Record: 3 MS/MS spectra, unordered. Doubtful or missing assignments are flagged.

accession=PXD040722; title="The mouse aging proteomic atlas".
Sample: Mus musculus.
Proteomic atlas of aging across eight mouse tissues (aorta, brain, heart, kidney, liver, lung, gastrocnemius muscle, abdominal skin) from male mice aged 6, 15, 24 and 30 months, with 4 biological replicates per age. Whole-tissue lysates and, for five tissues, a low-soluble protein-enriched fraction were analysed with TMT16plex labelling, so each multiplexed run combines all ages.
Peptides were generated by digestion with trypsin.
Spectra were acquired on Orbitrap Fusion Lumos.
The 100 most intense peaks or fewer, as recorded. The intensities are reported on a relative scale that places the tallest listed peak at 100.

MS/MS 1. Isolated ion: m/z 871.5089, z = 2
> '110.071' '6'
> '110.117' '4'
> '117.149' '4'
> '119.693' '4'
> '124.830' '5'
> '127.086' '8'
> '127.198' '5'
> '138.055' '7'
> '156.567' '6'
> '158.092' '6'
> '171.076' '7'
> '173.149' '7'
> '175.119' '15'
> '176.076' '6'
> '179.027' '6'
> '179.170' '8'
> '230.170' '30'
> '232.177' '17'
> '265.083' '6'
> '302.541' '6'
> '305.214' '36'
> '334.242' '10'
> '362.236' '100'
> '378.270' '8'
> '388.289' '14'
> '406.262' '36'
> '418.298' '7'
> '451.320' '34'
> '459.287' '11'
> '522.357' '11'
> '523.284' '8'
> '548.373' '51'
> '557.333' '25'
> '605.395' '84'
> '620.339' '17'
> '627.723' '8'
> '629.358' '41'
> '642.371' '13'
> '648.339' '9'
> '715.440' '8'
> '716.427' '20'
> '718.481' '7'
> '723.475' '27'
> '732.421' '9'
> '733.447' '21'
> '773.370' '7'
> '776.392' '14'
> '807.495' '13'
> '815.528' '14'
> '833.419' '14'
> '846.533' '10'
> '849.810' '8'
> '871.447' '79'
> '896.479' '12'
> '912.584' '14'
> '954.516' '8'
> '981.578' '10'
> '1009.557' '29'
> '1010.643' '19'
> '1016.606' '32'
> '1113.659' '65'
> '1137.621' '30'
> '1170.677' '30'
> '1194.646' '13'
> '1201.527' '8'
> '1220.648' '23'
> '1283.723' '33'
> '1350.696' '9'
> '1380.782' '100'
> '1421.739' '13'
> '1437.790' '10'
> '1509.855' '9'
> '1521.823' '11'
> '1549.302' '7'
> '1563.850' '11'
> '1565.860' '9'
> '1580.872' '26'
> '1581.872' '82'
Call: [TMTpro]-GPP[Oxidation]GPP[Oxidation]GLQGPK[TMTpro] - 0.75; alternatively another sequence or form - 0.25
Peak identities: 1380.782 = y11, 362.236 = b1, 605.395 = y3, 1113.659 = y8, 548.373 = y2, 629.358 = b4, 305.214 = whole tag, 451.320 = y1, 1283.723 = y10, 1016.606 = y7, 1137.621 = b9, 1170.677 = y9, 1009.557 = b8, 557.333 = y8^2+, 733.447 = y4, 716.427 = y4-NH3, 642.371 = y10^2+, 1194.646 = b10, 896.479 = b7, 459.287 = b2, 846.533 = y5, 334.242 = a1, 715.440 = y4-H2O, 171.076 = internal P[Oxidation]G

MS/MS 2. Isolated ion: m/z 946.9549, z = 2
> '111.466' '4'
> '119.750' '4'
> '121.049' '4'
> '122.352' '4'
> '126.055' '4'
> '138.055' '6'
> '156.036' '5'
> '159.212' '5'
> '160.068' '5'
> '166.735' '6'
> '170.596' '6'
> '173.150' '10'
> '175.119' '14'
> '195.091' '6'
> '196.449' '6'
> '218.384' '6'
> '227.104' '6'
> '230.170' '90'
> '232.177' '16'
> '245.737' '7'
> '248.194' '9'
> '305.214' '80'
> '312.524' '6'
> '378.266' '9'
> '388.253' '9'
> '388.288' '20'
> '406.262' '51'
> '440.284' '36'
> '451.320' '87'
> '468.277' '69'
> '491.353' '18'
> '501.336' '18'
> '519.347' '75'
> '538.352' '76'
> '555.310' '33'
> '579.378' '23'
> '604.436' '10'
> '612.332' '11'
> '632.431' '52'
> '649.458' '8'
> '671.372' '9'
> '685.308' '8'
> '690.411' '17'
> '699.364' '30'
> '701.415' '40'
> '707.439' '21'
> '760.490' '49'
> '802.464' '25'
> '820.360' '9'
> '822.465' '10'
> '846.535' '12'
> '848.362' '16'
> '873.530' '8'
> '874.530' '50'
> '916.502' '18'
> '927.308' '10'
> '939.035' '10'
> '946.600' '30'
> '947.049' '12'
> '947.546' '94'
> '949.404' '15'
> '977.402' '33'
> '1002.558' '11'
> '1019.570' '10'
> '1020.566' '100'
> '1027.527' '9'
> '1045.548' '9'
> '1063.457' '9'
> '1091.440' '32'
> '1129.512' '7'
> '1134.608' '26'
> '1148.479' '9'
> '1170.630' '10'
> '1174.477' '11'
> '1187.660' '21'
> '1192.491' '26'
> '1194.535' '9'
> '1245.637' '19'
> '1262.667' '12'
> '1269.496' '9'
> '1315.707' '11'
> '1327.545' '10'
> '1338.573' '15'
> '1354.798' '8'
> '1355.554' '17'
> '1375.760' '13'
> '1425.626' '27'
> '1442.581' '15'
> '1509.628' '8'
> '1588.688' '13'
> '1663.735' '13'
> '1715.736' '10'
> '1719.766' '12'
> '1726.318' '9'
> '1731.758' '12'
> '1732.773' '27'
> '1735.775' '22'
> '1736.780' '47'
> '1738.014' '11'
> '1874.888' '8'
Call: [+304.2071]-YSGSC[+45.9877]ENTYSK[+304.2071] - 0.90
Peak identities: 451.320 = y1, 305.214 = whole tag, 538.352 = y2, 468.277 = b1, 701.415 = y3, 440.284 = a1, 977.402 = b6, 555.310 = b2, 1091.440 = b7, 699.364 = b4, 1425.626 = y10, 1192.491 = b8, 802.464 = y4, 916.502 = y5, 1355.554 = b9, 848.362 = b5, 1442.581 = b10, 949.404 = a6, 612.332 = b3, 1174.477 = b8-H2O, 1194.535 = y7, 671.372 = a4, 820.360 = a5, 1045.548 = y6, 1027.527 = y6-H2O

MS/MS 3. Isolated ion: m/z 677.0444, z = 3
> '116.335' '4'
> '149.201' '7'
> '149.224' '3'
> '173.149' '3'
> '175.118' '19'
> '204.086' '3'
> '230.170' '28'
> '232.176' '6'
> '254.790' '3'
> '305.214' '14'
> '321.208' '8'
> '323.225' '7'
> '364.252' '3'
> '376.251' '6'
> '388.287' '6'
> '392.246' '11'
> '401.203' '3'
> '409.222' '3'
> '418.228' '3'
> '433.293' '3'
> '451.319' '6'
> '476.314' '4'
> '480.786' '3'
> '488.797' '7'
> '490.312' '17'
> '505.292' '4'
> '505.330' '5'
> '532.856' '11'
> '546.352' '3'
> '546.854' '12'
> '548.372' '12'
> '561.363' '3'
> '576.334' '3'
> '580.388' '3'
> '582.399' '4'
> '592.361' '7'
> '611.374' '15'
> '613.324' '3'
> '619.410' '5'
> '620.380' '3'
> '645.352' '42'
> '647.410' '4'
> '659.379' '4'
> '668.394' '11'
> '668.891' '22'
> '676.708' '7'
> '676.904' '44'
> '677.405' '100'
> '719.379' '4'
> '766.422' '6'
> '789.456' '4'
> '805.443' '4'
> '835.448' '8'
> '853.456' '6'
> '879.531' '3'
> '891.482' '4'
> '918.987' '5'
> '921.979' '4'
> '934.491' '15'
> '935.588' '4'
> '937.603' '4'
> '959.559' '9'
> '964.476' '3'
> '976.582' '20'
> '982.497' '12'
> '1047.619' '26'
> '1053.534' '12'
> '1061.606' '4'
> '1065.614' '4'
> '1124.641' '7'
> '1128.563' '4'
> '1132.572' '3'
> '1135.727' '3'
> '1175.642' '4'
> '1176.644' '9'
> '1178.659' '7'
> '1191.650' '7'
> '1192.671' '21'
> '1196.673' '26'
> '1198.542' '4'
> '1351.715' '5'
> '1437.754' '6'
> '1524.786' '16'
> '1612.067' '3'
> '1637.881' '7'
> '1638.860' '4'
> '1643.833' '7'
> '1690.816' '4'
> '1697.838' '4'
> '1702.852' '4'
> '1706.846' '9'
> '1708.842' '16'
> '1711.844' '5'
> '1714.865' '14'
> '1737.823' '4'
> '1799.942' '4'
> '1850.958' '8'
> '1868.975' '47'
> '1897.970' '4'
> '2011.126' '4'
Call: [TMTpro]-SLSSSSEAPSQGK[TMTpro]R - 0.99
Formula: C72[13C]14H147N21[15N]4O30
Bonds covered: 9 of 13
Peak identities: 1047.619 = y7, 976.582 = y6, 175.118 = y1, 1524.786 = y12, 305.214 = whole tag, 1053.534 = b8, 982.497 = b7, 392.246 = b1, 959.559 = y6-NH3, 835.448 = b6-H2O, 592.361 = b3, 488.797 = y6^2+, 1637.881 = y13, 1437.754 = y11, 766.422 = b5, 853.456 = b6, 505.330 = b2, 647.410 = y3-NH3, 719.379 = y11^2+, 879.531 = y5, 364.252 = a1, 1132.572 = b9-H2O